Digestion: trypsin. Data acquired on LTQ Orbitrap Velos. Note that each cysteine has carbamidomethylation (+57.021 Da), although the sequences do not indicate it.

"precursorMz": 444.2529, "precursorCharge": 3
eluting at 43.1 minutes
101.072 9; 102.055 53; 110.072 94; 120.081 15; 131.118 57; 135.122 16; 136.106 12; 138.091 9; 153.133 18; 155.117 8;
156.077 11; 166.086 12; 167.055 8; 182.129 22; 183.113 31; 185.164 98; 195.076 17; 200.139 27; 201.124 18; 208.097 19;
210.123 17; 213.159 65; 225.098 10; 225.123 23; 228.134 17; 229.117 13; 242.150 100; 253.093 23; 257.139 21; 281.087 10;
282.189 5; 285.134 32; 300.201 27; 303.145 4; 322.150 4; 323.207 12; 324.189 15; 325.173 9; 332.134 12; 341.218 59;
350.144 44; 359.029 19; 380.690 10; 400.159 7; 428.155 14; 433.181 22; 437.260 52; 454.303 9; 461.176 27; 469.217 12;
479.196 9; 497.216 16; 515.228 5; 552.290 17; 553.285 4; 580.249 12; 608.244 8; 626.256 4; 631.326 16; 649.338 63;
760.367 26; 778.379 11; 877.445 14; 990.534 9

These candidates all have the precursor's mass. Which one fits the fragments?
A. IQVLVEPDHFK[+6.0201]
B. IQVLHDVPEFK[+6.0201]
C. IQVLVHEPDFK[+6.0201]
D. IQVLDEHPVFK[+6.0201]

(A)
Count the b and y ions that match: 12 for A, 7 for B, 8 for C and 8 for D.

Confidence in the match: 0.99
Fragment matches: Imm-Q at 101.07 | Imm-E at 102.06 | Imm-H at 110.07 | Imm-F at 120.08 | y1-H2O at 135.12 | y1-NH3 at 136.11 | y1 at 153.13 | internal-VL-CO at 185.16 | internal-QV-CO at 200.14 | internal-VE-CO at 201.12 | internal-VL at 213.16 | internal-DH-CO at 225.10 | b2-NH3 at 225.12 | internal-QV at 228.13 | internal-VE at 229.12 | b2 at 242.15 | internal-DH at 253.09 | internal-HF-CO at 257.14 | y2-H2O at 282.19 | internal-HF at 285.13 | y2 at 300.20 | b3-H2O at 323.21 | b3-NH3 at 324.19 | y5(2+) at 325.17 | b3 at 341.22 | internal-PDH at 350.14 | y6-H2O(2+) at 380.69 | internal-DHF at 400.16 | y3 at 437.26 | b4 at 454.30 | internal-PDHF at 497.22 | y4 at 552.29 | y5-H2O at 631.33 | y5 at 649.34 | y6-H2O at 760.37 | y6 at 778.38 | y7 at 877.45 | y8 at 990.53